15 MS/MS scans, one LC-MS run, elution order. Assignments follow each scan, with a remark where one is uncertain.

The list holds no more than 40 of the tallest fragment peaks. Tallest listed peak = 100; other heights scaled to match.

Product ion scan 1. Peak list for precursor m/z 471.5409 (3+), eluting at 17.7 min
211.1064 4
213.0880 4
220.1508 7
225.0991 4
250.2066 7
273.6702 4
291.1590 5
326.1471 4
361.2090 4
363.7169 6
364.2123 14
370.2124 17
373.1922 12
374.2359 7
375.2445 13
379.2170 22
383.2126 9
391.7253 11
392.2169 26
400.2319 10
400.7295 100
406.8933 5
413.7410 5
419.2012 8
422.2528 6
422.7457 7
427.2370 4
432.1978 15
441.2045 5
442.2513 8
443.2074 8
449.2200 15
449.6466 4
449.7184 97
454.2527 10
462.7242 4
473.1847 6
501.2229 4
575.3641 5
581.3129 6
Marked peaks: none made
Candidate: no reliable match
Measured neutral mass: 1411.601 Da

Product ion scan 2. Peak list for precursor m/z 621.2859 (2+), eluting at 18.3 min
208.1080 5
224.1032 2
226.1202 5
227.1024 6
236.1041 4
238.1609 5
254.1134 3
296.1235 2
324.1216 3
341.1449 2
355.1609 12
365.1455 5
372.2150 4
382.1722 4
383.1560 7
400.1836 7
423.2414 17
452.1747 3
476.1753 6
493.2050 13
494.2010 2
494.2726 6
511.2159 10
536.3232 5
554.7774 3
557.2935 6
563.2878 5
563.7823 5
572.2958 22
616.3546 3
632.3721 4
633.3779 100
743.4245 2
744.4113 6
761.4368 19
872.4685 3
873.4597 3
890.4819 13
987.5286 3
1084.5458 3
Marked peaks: y2 (238.1609), y4 (423.2414), y5 (536.3232), y6 (633.3779), y7 (761.4368), y8 (890.4819), y9 (987.5286), y9^2 (494.2726), y6-17 (616.3546), y7-17 (744.4113), y8-18 (872.4685), y8-17 (873.4597), b3-98 (254.1134), b4-98 (383.1560), b5-98 (511.2159), precursor-98^2 (572.2958), int. QP (226.1202), int. PE (227.1024), int. PEQ (355.1609)
Candidate: SS(ph)PEQPIGQGR(+6)
Posterior probability: 80%
Not ruled out: S(ph)SPEQPIGQGR(+6) - 15%
Same sequence; the site is what is uncertain.
Measured neutral mass: 1240.557 Da

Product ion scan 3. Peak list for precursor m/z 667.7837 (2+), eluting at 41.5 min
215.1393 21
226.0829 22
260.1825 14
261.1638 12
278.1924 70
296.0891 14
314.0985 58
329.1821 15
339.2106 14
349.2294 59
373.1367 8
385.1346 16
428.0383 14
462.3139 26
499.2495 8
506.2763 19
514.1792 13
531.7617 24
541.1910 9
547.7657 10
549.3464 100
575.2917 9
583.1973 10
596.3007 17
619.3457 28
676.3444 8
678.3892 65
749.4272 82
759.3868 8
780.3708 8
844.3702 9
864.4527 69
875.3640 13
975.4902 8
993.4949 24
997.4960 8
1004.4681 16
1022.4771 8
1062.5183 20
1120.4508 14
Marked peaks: y2 (278.1924), y3 (349.2294), y4 (462.3139), y5 (549.3464), y6 (678.3892), y7 (749.4272), y8 (864.4527), y9 (993.4949), y2-18 (260.1825), y2-17 (261.1638), y9-18 (975.4902), y10-98 (1062.5183), y10-98^2 (531.7617), b4-98 (373.1367)
Candidate: SSS(ph)EDAESLAPR(+6)
Posterior probability: 95%
Bonds covered: 8 of 11
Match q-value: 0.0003
Measured neutral mass: 1333.553 Da
Residues whose order the peaks leave open: S1-S3, P11-R12

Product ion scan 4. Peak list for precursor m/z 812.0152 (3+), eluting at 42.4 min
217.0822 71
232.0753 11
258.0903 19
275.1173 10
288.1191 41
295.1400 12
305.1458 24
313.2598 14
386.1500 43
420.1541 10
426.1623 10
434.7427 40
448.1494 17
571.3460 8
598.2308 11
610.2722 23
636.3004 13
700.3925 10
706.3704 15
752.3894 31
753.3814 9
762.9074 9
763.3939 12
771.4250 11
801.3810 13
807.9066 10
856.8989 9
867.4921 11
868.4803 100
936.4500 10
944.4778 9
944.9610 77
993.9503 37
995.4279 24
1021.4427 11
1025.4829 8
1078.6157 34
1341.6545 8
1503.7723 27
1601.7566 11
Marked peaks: y2 (313.2598), y4 (571.3460), y5 (700.3925), y6 (771.4250), y7 (868.4803), y7^2 (434.7427), y9 (1078.6157), y14 (1601.7566), y14^2 (801.3810), y17^2 (993.9503), b2 (217.0822), b3 (288.1191), b4 (448.1494), y14-98 (1503.7723), y14-98^2 (752.3894), y15-17^2 (856.8989), y17-98^2 (944.9610), a4 (420.1541), int. AC(cam) (232.0753), int. C(cam)P (258.0903), int. PC(cam)Q (386.1500), int. PC(cam)QPD (598.2308)
Candidate: SEAC(cam)PC(cam)QPDSGS(ph)PLPAEEEK(+4)R(+6)
Posterior probability: 85%
Not ruled out: SEAC(cam)PC(cam)QPDS(ph)GSPLPAEEEK(+4)R(+6) - 10%
Same sequence; the site is what is uncertain.
Bonds covered: 10 of 20
Measured neutral mass: 2433.024 Da
Residues whose order the peaks leave open: S1-E2, P5-Q7, P8-S12, P13-L14, K20-R21

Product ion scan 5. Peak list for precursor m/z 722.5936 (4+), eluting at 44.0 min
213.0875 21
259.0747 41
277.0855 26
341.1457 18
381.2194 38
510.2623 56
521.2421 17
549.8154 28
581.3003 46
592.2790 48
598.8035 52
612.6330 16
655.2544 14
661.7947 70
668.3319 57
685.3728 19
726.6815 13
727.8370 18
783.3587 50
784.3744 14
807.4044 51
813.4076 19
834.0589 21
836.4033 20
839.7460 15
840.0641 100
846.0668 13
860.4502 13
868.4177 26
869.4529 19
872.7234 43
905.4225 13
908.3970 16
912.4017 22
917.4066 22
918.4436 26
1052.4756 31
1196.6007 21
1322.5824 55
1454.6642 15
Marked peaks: y17^2 (918.4436), y17^3 (612.6330), b5 (521.2421), b6 (592.2790), b8 (836.4033), b10 (1052.4756), y17-98^2 (869.4529), b9-18 (905.4225)
Candidate: R(+6)GEGDAPFSEPGTTSTQR(+6)PSS(ph)PETATK(+4)
Posterior probability: 20%
Not ruled out: R(+6)GEGDAPFSEPGTTSTQR(+6)PSSPET(ph)ATK(+4) - 10%; R(+6)GEGDAPFSEPGTTS(ph)TQR(+6)PSSPETATK(+4) - 5%; R(+6)GEGDAPFSEPGTTSTQR(+6)PSSPETAT(ph)K(+4) - 5%; something else - 60%
Same sequence; the site is what is uncertain.
Measured neutral mass: 2886.345 Da

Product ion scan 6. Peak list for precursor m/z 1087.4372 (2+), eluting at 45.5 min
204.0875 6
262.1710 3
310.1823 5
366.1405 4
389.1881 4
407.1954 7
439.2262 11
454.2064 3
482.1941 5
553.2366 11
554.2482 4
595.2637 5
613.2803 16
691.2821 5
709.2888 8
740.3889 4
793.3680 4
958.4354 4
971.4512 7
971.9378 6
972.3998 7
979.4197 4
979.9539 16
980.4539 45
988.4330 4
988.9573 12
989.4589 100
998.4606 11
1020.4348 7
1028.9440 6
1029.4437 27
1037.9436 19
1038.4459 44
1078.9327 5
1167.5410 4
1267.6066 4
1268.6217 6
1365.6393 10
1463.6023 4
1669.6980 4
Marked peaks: y2 (310.1823), y3 (439.2262), y4 (554.2482), y12 (1463.6023), b3 (407.1954), y10-98 (1167.5410), y12-98 (1365.6393), y14-98 (1669.6980), b3-18 (389.1881), b5-98 (613.2803), precursor-98^2 (1038.4459), precursor-17^2 (1078.9327)
Candidate: ER(+6)DHS(ph)PTPSVFNS(ph)DEER(+6)
Posterior probability: 55%
Not ruled out: ER(+6)DHS(ph)PTPS(ph)VFNSDEER(+6) - 25%; ER(+6)DHS(ph)PT(ph)PSVFNSDEER(+6) - 10%
Same sequence; the site is what is uncertain.
Measured neutral mass: 2172.860 Da

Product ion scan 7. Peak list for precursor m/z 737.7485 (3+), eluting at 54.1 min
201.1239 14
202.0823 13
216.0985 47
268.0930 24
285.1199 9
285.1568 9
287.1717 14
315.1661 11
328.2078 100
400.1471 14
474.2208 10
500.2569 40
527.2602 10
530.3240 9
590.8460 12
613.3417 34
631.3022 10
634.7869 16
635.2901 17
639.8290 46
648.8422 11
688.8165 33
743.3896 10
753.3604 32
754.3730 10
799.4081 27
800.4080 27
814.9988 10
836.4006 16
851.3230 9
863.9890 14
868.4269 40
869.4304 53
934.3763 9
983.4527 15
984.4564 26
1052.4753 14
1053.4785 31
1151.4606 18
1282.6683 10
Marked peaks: y5 (530.3240), y12 (1282.6683), y16^2 (863.9890), b2 (201.1239), y16-98^2 (814.9988)
Candidate: SLGNILQAK(+4)PTSS(ph)PAK(+4)GPPQK(+4)
Posterior probability: 40%
Not ruled out: SLGNILQAK(+4)PTS(ph)SPAK(+4)GPPQK(+4) - 10%; SLGNILQAK(+4)PT(ph)SSPAK(+4)GPPQK(+4) - 5%; something else - 45%
Same sequence; the site is what is uncertain.
Measured neutral mass: 2210.224 Da

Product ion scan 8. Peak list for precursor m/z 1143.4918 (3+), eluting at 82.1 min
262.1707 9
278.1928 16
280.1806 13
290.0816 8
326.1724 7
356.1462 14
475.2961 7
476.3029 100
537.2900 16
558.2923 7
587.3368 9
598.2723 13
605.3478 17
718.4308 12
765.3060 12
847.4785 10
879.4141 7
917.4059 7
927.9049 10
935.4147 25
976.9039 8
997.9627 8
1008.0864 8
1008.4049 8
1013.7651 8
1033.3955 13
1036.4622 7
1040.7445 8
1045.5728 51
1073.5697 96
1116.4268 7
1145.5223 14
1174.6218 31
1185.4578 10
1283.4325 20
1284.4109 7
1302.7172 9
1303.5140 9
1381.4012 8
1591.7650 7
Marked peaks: y2 (280.1806), y4 (476.3029), y5 (605.3478), y6 (718.4308), y7 (847.4785), y9 (1073.5697), y9^2 (537.2900), y10 (1174.6218), y13 (1591.7650), b10 (1033.3955), y2-18 (262.1707), y5-18 (587.3368), b8-98 (765.3060), b10-98 (935.4147), b11-98 (1036.4622), b11-18 (1116.4268), int. EC(cam) (290.0816), int. EPV (326.1724), int. PEE (356.1462), int. PEELE (598.2723)
Candidate: GPAES(ph)PDEGITTTEGEGEC(cam)EQTPEELEPVEK(+4)
Posterior probability: 90%
Bonds covered: 9 of 30
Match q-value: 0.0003
Measured neutral mass: 3427.454 Da
Residues whose order the peaks leave open: G1-I10, T11-E18, C19-Q21, P23-E24, P28-V29, E30-K31

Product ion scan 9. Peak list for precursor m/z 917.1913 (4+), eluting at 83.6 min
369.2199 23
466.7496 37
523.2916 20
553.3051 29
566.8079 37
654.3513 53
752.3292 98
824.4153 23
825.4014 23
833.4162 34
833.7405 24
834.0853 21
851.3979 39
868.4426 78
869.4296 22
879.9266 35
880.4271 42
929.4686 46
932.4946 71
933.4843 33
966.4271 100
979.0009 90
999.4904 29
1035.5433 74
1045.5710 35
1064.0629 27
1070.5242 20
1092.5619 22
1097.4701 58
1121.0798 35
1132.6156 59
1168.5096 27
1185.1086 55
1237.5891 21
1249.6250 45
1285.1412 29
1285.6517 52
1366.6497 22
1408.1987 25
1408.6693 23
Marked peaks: y3 (369.2199), y6 (752.3292), y7 (851.3979), y8 (966.4271), y9 (1097.4701), y10 (1168.5096), b9 (932.4946), b9^2 (466.7496), b10 (1045.5710), b10^2 (523.2916), b11 (1132.6156), b11^2 (566.8079), b16^2 (879.9266), b17^2 (929.4686), b18^2 (979.0009), b19^2 (1035.5433), b20^2 (1064.0629), b21^2 (1092.5619), b22^2 (1121.0798), b23^2 (1185.1086), b24^2 (1249.6250), b24^3 (833.4162), b25^2 (1285.1412), b27^2 (1408.1987), y5-98 (553.3051), y6-98 (654.3513), y8-98 (868.4426), y9-98 (999.4904), y10-98 (1070.5242), b16^2 M+1 (880.4271), b25^2 M+1 (1285.6517)
Candidate: TER(+6)PVNSAALSPNYDHVVLGGGQEAMDVTT(ph)TSTR(+6)
Posterior probability: 45%
Not ruled out: TER(+6)PVNSAALSPNYDHVVLGGGQEAMDVTTT(ph)STR(+6) - 40%; TER(+6)PVNSAALSPNYDHVVLGGGQEAMDVTTTS(ph)TR(+6) - 5%
Same sequence; the site is what is uncertain.
Measured neutral mass: 3664.736 Da

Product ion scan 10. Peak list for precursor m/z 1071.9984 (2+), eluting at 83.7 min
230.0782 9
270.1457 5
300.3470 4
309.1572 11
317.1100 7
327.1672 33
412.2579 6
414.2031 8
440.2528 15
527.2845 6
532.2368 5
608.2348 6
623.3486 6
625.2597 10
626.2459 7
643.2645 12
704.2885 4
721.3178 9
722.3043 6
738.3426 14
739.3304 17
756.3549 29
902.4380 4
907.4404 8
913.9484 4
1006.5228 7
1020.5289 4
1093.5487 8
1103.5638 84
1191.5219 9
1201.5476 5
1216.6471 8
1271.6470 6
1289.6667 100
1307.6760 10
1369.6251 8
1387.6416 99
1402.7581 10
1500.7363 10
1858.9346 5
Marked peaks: y7 (902.4380), y10 (1191.5219), y12 (1387.6416), y13 (1500.7363), y16^2 (913.9484), b2 (230.0782), b3 (317.1100), b6 (643.2645), b7 (756.3549), y3-98 (270.1457), y10-98 (1093.5487), y12-98 (1289.6667), y12-18 (1369.6251), y13-98 (1402.7581), b6-18 (625.2597), b6-17 (626.2459), b7-18 (738.3426), b7-17 (739.3304), int. PTQ-18 (309.1572), int. PTQ (327.1672), int. SPTQ (414.2031), int. PTQI (440.2528)
Candidate: NDSPTQIPVSSDVC(cam)R(+6)LT(ph)PA
Posterior probability: 95%
Bonds covered: 6 of 18
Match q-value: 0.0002
Measured neutral mass: 2141.982 Da
Residues whose order the peaks leave open: N1-D2, P4-Q6, P8-V9, S10-D12, V13-A19

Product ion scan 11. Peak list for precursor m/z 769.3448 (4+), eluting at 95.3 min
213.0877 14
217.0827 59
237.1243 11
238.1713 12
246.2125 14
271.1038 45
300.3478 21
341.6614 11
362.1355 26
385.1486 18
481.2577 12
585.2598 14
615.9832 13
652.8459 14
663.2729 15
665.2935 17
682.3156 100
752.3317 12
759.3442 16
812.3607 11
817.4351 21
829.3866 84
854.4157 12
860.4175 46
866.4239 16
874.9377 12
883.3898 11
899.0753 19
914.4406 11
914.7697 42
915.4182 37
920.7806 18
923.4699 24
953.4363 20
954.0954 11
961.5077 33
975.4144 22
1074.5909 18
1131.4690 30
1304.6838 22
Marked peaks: y2 (271.1038), y3 (385.1486), y5 (585.2598), y6 (682.3156), y6^2 (341.6614), y7 (829.3866), y8 (961.5077), y8^2 (481.2577), y9 (1074.5909), y11 (1304.6838), y11^2 (652.8459), y15^2 (874.9377), y16^2 (923.4699), y16^3 (615.9832), y24^3 (899.0753), y25^3 (953.4363), b2 (217.0827), b9 (975.4144), y6-17 (665.2935), y7-17 (812.3607), y15-17^2 (866.4239), b3-18 (362.1355), b11-98 (1131.4690), int. PD (213.0877), int. LK(+4) (246.2125)
Candidate: DTYSDR(+6)SGSSS(ph)PDSEITELK(+4)FPSINHD
Posterior probability: 65%
Not ruled out: DTYSDR(+6)SGSS(ph)SPDSEITELK(+4)FPSINHD - 25%
Same sequence; the site is what is uncertain.
Measured neutral mass: 3073.350 Da

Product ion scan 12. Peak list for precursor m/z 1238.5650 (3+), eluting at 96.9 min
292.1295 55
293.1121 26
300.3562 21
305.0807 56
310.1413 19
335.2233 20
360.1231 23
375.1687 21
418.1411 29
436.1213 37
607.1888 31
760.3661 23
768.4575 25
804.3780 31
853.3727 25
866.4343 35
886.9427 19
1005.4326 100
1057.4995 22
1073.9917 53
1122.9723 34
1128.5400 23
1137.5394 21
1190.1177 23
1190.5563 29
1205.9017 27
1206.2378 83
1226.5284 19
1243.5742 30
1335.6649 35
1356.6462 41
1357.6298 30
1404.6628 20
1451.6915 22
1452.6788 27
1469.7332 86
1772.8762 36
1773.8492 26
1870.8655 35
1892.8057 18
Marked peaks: y6 (760.3661), y10 (1226.5284), y15^2 (853.3727), y20^2 (1122.9723), b10 (1243.5742), b11 (1356.6462), b12 (1469.7332), y9-98 (1057.4995), y10-98 (1128.5400), y15-98^2 (804.3780), y20-98^2 (1073.9917), b12-18 (1451.6915), b12-17 (1452.6788), precursor-98^3 (1205.9017), precursor-98^3 M+1 (1206.2378)
Candidate: IEEDNLTYQHLLPESPEPSASHALS(ph)DYETSEK(+4)
Posterior probability: 55%
Not ruled out: something else - 45%
Measured neutral mass: 3712.673 Da

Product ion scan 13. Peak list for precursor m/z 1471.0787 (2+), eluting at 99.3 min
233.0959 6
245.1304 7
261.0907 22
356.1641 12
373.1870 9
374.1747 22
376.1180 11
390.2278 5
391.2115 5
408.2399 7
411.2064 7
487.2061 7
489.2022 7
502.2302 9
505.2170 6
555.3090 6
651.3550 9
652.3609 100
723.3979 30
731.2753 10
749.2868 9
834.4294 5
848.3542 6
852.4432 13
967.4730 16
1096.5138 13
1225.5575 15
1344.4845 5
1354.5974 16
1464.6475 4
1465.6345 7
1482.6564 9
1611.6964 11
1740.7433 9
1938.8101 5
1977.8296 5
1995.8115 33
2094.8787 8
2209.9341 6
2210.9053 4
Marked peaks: y3 (408.2399), y4 (555.3090), y5 (652.3609), y6 (723.3979), y7 (852.4432), y8 (967.4730), y9 (1096.5138), y10 (1225.5575), y11 (1354.5974), y12 (1482.6564), y13 (1611.6964), y14 (1740.7433), b2 (261.0907), b3 (374.1747), b4 (505.2170), b6 (749.2868), b7 (848.3542), y3-18 (390.2278), y3-17 (391.2115), y7-18 (834.4294), y12-18 (1464.6475), y12-17 (1465.6345), y16-98 (1938.8101), y17-98 (1995.8115), y18-98 (2094.8787), y19-98 (2209.9341), b3-18 (356.1641), b4-18 (487.2061), b6-18 (731.2753), a2 (233.0959), int. ML (245.1304), int. PFQ (373.1870), int. MED (376.1180), int. LMED (489.2022), int. PFQE (502.2302)
Candidate: EMLMEDVGS(ph)EEEQEEEDEAPFQEK(+4)
Posterior probability: 99%
Bonds covered: 17 of 23
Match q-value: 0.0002
Measured neutral mass: 2940.143 Da
Residues whose order the peaks leave open: E1-M2, E5-D6, G8-E10, Q22-K24

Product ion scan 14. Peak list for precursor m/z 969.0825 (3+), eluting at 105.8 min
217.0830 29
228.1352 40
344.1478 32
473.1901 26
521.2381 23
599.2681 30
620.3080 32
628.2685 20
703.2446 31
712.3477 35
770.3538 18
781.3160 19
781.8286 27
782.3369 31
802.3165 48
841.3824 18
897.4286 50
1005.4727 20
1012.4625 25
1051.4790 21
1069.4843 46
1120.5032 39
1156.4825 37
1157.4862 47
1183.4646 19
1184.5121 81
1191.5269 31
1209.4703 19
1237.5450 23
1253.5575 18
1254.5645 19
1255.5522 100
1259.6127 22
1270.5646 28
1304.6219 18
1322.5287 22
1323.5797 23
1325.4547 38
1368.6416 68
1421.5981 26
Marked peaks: y5 (599.2681), y6 (712.3477), y8 (897.4286), y9 (1012.4625), y10 (1069.4843), y11 (1184.5121), y12 (1255.5522), y13 (1368.6416), b3 (344.1478), b4 (473.1901), b6 (703.2446), b7 (802.3165), b12 (1325.4547), y10-18 (1051.4790), y12-18 (1237.5450)
Candidate: DDIEDDVSS(ph)PGDLVIADGDGQLM(ox)EGDK(+4)
Posterior probability: 80%
Not ruled out: DDIEDDVS(ph)SPGDLVIADGDGQLM(ox)EGDK(+4) - 10%
Same sequence; the site is what is uncertain.
Measured neutral mass: 2904.226 Da

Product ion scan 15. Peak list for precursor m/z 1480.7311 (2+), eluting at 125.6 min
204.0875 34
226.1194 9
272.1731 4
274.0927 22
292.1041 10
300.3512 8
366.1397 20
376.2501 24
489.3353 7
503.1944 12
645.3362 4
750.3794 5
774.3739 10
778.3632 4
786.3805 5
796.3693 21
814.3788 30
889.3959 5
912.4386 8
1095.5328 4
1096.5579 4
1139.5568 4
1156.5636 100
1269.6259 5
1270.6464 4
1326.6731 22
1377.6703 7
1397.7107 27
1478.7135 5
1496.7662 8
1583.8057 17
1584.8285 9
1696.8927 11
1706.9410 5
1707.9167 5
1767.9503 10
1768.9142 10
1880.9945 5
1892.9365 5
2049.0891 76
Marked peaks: y2 (272.1731), y6 (645.3362), y7 (774.3739), y8 (889.3959), y11 (1156.5636), y12 (1269.6259), y13 (1326.6731), y14 (1397.7107), y15 (1496.7662), y16 (1583.8057), y17 (1696.8927), y18 (1767.9503), y19 (1880.9945), y21 (2049.0891), b13 (1377.6703), b5-98 (503.1944), b8-98 (814.3788), b11-98 (1095.5328), b18-98 (1706.9410)
Candidate: ASQS(ph)M(ox)PTIPALALSVAGIPGLDEANTSPR
Posterior probability: 50%
Not ruled out: AS(ph)QSM(ox)PTIPALALSVAGIPGLDEANTSPR - 30%; ASQSM(ox)PT(ph)IPALALSVAGIPGLDEANTSPR - 15%
Same sequence; the site is what is uncertain.
Measured neutral mass: 2959.448 Da

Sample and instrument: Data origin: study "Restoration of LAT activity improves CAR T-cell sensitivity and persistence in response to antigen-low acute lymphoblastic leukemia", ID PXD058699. Sample source (organism): Homo sapiens. Protease for the digest: trypsin. The spectra come from Q Exactive HF-X, and fragmentation was by HCD.